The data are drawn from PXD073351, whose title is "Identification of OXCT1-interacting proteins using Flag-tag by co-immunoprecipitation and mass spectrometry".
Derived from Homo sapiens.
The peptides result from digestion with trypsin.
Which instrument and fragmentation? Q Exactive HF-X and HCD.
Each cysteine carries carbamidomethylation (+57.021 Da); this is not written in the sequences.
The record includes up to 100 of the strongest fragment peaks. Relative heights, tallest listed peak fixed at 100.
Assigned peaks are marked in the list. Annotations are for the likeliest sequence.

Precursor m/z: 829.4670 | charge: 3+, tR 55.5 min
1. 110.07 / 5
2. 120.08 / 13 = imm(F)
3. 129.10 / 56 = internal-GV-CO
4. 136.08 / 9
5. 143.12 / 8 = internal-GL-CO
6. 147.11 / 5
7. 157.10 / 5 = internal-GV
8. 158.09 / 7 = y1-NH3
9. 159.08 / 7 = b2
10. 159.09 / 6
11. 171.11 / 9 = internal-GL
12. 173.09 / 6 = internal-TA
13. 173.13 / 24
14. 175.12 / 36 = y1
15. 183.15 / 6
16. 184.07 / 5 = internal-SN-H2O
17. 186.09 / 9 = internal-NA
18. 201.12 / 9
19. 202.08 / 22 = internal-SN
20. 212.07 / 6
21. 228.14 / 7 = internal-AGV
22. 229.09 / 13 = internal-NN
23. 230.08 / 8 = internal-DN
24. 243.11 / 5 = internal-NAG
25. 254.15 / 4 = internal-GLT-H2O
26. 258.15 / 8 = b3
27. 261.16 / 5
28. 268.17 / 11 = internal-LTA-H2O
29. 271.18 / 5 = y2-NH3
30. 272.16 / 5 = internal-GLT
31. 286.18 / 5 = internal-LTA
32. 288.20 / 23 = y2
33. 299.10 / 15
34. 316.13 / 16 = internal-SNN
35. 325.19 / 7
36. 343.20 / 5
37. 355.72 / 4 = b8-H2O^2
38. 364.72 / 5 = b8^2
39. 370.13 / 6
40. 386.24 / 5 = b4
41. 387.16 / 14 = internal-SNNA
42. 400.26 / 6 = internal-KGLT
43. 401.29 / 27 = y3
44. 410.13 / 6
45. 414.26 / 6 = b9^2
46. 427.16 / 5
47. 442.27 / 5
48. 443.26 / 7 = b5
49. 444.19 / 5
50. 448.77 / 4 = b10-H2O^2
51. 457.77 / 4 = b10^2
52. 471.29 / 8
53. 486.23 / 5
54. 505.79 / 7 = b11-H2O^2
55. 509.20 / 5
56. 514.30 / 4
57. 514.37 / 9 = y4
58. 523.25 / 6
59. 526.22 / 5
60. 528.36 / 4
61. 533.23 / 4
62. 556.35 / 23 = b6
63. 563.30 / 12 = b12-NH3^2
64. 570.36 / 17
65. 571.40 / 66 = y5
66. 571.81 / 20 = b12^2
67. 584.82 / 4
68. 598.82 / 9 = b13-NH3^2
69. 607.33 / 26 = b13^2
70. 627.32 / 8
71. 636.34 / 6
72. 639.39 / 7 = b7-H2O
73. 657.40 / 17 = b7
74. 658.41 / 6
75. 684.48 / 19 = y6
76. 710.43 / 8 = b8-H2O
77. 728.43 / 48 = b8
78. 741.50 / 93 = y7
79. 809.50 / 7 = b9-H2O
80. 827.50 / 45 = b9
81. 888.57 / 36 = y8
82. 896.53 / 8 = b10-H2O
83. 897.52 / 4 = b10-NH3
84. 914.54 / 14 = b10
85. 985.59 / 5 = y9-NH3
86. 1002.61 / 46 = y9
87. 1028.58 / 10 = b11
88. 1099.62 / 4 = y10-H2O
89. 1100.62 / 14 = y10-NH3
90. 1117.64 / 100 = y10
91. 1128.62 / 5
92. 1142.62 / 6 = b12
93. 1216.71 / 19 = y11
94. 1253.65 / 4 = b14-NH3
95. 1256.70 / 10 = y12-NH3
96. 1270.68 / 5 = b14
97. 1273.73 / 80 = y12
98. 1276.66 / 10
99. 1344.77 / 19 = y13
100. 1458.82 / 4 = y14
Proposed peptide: TGVKGLTAVSNNAGVDNFGLGLLLR
Match probability: 99%
Modifications: none
Chemical formula: C109H184N32O34
Calculated mass: 2485.3653 Da
Error: +5.6 ppm
Intensity explained: 84%
Bond coverage: 23 of 24
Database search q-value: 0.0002
Species: Homo sapiens
Observed mass: 2485.379 Da